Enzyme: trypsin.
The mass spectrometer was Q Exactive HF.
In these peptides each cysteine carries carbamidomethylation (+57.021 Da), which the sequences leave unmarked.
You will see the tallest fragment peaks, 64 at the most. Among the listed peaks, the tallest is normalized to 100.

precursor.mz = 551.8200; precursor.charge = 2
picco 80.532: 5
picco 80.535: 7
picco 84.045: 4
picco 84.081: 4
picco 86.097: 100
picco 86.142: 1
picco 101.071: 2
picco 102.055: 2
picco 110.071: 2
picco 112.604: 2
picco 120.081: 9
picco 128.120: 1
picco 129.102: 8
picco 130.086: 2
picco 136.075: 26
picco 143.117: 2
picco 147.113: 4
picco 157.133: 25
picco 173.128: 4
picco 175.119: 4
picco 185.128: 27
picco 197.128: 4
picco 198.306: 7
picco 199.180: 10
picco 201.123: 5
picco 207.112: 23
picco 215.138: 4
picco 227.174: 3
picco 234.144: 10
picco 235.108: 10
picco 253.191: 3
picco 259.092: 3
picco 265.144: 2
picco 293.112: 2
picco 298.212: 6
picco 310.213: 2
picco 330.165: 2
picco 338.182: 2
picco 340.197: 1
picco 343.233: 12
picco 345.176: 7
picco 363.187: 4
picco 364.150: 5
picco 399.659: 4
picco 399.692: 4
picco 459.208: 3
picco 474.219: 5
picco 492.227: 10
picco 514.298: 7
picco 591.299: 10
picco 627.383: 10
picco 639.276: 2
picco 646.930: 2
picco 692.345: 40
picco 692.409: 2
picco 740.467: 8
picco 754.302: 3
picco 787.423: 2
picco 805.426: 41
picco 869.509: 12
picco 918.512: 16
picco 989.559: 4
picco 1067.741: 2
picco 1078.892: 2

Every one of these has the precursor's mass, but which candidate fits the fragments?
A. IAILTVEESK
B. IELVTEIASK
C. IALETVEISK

A. How many b and y ions match? 11 for A, 4 for B and 9 for C.

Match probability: 99%
Fragment assignments: 147.113 [y1 +K], 234.144 [y2 +S], 363.187 [y3 +E], 492.227 [y4 +E], 591.299 [y5 +V], 692.345 [y6 +T], 805.426 [y7 +L], 918.512 [y8 +I], 989.559 [y9 +A], 185.128 [b2 +IA], 298.212 [b3 +I], 129.102 [y1-H2O], 130.086 [y1-NH3], 345.176 [y3-H2O], 474.219 [y4-H2O], 787.423 [y7-H2O], 157.133 [a2], 173.128 [int TV-CO], 197.128 [int LT-H2O], 199.180 [int IL-CO], 201.123 [int TV], 215.138 [int LT], 227.174 [int IL], 259.092 [int EE], 330.165 [int TVE], 459.208 [int TVEE], 84.045 [imm. E-H2O], 84.081 [imm. K-NH3], 86.097 [imm. L/I], 102.055 [imm. E]